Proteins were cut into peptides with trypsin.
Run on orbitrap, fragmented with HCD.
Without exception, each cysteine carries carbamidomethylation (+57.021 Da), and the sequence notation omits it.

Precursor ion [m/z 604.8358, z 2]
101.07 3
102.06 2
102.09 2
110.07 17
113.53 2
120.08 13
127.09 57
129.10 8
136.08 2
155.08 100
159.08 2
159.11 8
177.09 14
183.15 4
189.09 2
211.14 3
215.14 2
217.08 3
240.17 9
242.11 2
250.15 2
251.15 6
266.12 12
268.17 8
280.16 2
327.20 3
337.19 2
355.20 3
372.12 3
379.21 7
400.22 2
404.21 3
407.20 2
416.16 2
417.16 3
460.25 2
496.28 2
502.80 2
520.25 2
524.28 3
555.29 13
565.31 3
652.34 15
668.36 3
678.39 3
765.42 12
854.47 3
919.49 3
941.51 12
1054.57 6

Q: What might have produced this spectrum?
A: GPLSSVIHQLTG
Estimated confidence: 99%
Competing matches: none in contention

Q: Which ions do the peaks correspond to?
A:
b2	155.08
a2	127.09
imm H	110.07
y2	177.09
y5	555.29
int HQ	266.12
y9	941.51
a3	240.17
b3	268.17
int IHQ	379.21
int IH	251.15
y10	1054.57
int PL-CO	183.15
int PL	211.14
y8	854.47
a4	327.20
b9	919.49
b4	355.20
imm Q	101.07
y6	668.36
b9 2+	460.25
b3-H2O	250.15
y2-H2O	159.08
y4-H2O	400.22
int LT	215.14
b4-H2O	337.19

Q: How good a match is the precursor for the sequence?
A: Using the theoretical m/z of 604.8353, one obtains an error of +0.8 ppm.

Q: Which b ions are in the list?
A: b2, b3, b4 and b9.

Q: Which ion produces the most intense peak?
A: m/z 155.08: b2, the first 2 residues (GP), charge 1+.

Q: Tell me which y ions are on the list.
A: y2, y5, y6, y8, y9 and y10.